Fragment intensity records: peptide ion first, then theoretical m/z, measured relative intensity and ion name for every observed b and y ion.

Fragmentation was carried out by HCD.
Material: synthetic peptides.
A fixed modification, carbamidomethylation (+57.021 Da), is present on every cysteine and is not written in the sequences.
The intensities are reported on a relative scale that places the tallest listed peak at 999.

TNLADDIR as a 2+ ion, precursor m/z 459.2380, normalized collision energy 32
175.119 116 y_1, 216.098 626 b_2, 288.203 999 y_2, 329.182 68 b_3
351.693 7 y_6 2+, 400.219 8 b_4, 403.230 143 y_3, 518.257 315 y_4
589.294 575 y_5, 702.378 479 y_6, 816.421 59 y_7

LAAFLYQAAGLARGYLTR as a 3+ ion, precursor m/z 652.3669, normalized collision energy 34
175.119 161 y_1, 185.128 512 b_2, 256.166 293 b_3, 403.234 101 b_4
475.283 16 y_8 2+, 503.793 64 y_9 2+, 516.318 13 b_5, 539.312 97 y_10 2+
574.830 207 y_11 2+, 609.336 49 y_5, 638.860 392 y_12 2+, 679.381 14 b_6
720.391 999 y_13 2+, 776.933 654 y_14 2+, 807.440 18 b_7, 850.468 410 y_15 2+
878.477 21 b_8, 885.986 540 y_16 2+, 921.505 213 y_17 2+

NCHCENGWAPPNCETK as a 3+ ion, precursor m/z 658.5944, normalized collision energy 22
248.160 12 y_2, 423.195 999 y_7 2+, 458.713 205 y_8 2+, 529.682 256 b_8 2+
565.201 528 b_9 2+, 613.727 38 b_10 2+, 701.213 14 b_5, 748.329 135 y_6
815.256 14 b_6, 845.382 978 y_7, 872.277 65 b_7, 916.419 267 y_8
1058.357 96 b_8, 1129.394 285 b_9

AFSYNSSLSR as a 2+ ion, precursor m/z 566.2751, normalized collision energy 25
175.119 20 y_1, 219.113 341 b_2, 262.151 50 y_2, 306.145 139 b_3
375.235 31 y_3, 413.706 19 y_7 2+, 457.222 80 y_8 2+, 462.267 92 y_4
469.208 4 b_4, 530.757 100 y_9 2+, 549.299 191 y_5, 583.251 19 b_5
663.342 402 y_6, 670.283 4 b_6, 826.405 270 y_7, 913.437 999 y_8
1060.506 14 y_9